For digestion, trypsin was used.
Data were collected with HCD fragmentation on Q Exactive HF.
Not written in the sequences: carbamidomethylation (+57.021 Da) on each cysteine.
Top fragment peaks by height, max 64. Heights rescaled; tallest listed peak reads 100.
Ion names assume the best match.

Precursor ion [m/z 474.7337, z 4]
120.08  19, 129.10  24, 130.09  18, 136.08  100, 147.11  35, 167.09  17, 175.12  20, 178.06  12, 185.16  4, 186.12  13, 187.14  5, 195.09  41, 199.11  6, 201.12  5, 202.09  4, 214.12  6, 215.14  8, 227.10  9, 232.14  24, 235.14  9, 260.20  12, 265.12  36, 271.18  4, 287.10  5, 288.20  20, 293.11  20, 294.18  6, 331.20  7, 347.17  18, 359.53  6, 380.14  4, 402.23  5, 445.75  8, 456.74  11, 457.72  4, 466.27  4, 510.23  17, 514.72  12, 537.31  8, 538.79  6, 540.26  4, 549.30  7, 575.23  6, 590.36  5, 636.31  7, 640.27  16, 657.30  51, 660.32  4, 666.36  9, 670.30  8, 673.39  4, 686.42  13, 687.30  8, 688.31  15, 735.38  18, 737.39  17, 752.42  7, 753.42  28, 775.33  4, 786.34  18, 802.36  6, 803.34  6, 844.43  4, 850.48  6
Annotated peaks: 136.08 imm Y, 175.12 y(1), 359.53 y(9)(3+), 514.72 b(9)-H2O(2+), 537.31 y(4), 538.79 y(9)(2+), 540.26 internal PEIAE, 640.27 b(6)-NH3, 657.30 b(6), 666.36 y(5), 737.39 y(6), 802.36 b(7)-H2O, 803.34 b(7)-NH3, 850.48 y(7)
ID: QADREGYPEIAEAYKR
ID confidence: strong
Mods: none
Chemical formula: C82H126N24O28
Monoisotopic mass: 1894.9173 Da
Mass error: -6.1 ppm
Share of listed intensity explained: 31%
Cleavages seen: 7 of 15
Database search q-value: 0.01
Measured neutral mass: 1894.906 Da